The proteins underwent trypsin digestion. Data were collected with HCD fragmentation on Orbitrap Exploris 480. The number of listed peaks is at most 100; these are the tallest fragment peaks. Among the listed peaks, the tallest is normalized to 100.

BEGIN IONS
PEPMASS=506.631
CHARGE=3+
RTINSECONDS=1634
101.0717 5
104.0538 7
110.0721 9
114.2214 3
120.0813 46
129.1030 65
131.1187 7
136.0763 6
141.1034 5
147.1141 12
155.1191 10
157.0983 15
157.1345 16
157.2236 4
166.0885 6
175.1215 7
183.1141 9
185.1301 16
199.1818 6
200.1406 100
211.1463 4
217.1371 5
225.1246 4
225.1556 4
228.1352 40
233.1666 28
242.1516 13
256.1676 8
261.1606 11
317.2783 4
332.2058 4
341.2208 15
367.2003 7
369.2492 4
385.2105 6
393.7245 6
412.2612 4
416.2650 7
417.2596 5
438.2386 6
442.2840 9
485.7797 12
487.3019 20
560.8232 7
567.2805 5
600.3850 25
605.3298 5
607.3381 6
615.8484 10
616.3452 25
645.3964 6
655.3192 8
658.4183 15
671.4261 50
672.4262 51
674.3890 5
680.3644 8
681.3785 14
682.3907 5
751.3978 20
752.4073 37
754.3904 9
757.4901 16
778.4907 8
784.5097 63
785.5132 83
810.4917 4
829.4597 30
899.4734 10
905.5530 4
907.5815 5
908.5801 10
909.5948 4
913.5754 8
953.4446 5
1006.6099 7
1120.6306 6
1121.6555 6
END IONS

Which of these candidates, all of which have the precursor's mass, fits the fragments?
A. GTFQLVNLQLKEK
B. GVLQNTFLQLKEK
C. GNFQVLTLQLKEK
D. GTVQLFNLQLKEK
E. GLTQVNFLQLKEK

Candidate B. Tally of matched b and y ions: 2 for A, 7 for B, 2 for C, 2 for D and 4 for E.

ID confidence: 0.98
Explained peaks: y1 at 147.1141, y5 at 645.3964, y7 at 905.5530, y8 at 1006.6099, y9 at 1120.6306, y9(2+) at 560.8232, b2 at 157.0983, y10-18(2+) at 615.8484, y10-17(2+) at 616.3452, a2 at 129.1030, imm. Q at 101.0717, imm. F at 120.0813
Another precursor seems to contribute: NIIALAIQR (2+, m/z 506.32): y1 at 175.1215, b2 at 228.1352, b3 at 341.2208, b4 at 412.2612, y3 at 416.2650, y4 at 487.3019, y5 at 600.3850, y6 at 671.4261, y7 at 784.5097